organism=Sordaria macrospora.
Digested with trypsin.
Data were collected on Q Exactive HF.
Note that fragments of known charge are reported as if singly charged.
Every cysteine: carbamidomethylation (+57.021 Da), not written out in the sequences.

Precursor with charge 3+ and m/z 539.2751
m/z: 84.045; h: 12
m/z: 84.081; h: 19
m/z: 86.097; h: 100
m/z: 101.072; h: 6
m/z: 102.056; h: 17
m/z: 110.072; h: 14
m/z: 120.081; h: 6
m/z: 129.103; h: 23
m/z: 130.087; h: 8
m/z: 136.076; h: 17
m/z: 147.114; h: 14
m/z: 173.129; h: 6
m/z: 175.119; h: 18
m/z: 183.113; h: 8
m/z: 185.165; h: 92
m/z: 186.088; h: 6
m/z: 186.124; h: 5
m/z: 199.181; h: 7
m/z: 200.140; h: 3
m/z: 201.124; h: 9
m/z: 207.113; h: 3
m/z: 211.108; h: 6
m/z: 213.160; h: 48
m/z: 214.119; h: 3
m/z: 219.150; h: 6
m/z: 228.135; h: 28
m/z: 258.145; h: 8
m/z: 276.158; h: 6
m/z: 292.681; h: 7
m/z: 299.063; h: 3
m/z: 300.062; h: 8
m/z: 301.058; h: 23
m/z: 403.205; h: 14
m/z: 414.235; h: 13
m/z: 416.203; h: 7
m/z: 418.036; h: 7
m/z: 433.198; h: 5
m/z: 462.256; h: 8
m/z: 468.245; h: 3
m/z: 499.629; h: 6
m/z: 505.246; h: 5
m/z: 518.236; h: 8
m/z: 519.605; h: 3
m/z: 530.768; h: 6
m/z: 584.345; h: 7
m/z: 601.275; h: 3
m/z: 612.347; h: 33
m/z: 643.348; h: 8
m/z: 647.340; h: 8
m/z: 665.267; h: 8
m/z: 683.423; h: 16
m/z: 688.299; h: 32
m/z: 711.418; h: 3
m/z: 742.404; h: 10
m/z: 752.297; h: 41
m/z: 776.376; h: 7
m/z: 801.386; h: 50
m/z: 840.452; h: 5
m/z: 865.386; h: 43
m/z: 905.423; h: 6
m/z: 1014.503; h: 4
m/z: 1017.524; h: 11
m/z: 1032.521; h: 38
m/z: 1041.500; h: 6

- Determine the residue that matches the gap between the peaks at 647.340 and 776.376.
  The match is glutamate (E): gap 129.036, residue mass 129.043.

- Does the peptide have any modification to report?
  No, none to report.

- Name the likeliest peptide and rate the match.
  VLRNEVEEGQSVEK, probability 0.90

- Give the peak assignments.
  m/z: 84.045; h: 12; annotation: imm E-H2O
m/z: 84.081; h: 19; annotation: imm K-NH3
m/z: 86.097; h: 100; annotation: imm L/I
m/z: 101.072; h: 6; annotation: imm Q
m/z: 102.056; h: 17; annotation: imm E
m/z: 110.072; h: 14; annotation: n/a
m/z: 120.081; h: 6; annotation: n/a
m/z: 129.103; h: 23; annotation: y1-H2O+
m/z: 130.087; h: 8; annotation: y1-NH3+
m/z: 136.076; h: 17; annotation: n/a
m/z: 147.114; h: 14; annotation: y1+
m/z: 173.129; h: 6; annotation: n/a
m/z: 175.119; h: 18; annotation: n/a
m/z: 183.113; h: 8; annotation: n/a
m/z: 185.165; h: 92; annotation: a2+
m/z: 186.088; h: 6; annotation: n/a
m/z: 186.124; h: 5; annotation: n/a
m/z: 199.181; h: 7; annotation: n/a
m/z: 200.140; h: 3; annotation: n/a
m/z: 201.124; h: 9; annotation: n/a
m/z: 207.113; h: 3; annotation: n/a
m/z: 211.108; h: 6; annotation: n/a
m/z: 213.160; h: 48; annotation: b2+
m/z: 214.119; h: 3; annotation: n/a
m/z: 219.150; h: 6; annotation: n/a
m/z: 228.135; h: 28; annotation: n/a
m/z: 258.145; h: 8; annotation: y2-H2O+
m/z: 276.158; h: 6; annotation: y2+
m/z: 292.681; h: 7; annotation: n/a
m/z: 299.063; h: 3; annotation: n/a
m/z: 300.062; h: 8; annotation: n/a
m/z: 301.058; h: 23; annotation: n/a
m/z: 403.205; h: 14; annotation: n/a
m/z: 414.235; h: 13; annotation: n/a
m/z: 416.203; h: 7; annotation: n/a
m/z: 418.036; h: 7; annotation: n/a
m/z: 433.198; h: 5; annotation: n/a
m/z: 462.256; h: 8; annotation: y4+
m/z: 468.245; h: 3; annotation: n/a
m/z: 499.629; h: 6; annotation: n/a
m/z: 505.246; h: 5; annotation: b9-NH3++
m/z: 518.236; h: 8; annotation: n/a
m/z: 519.605; h: 3; annotation: n/a
m/z: 530.768; h: 6; annotation: n/a
m/z: 584.345; h: 7; annotation: n/a
m/z: 601.275; h: 3; annotation: n/a
m/z: 612.347; h: 33; annotation: b5+
m/z: 643.348; h: 8; annotation: n/a
m/z: 647.340; h: 8; annotation: y6+
m/z: 665.267; h: 8; annotation: n/a
m/z: 683.423; h: 16; annotation: a6+
m/z: 688.299; h: 32; annotation: n/a
m/z: 711.418; h: 3; annotation: b6+
m/z: 742.404; h: 10; annotation: n/a
m/z: 752.297; h: 41; annotation: n/a
m/z: 776.376; h: 7; annotation: y7+
m/z: 801.386; h: 50; annotation: n/a
m/z: 840.452; h: 5; annotation: b7+
m/z: 865.386; h: 43; annotation: n/a
m/z: 905.423; h: 6; annotation: y8+
m/z: 1014.503; h: 4; annotation: n/a
m/z: 1017.524; h: 11; annotation: n/a
m/z: 1032.521; h: 38; annotation: n/a
m/z: 1041.500; h: 6; annotation: n/a

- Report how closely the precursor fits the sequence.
  The m/z should be 539.2810 in theory, so the error is -11.0 ppm.

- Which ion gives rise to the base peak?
  mz=86.097; ion=imm L/I; description=the immonium ion of leucine or isoleucine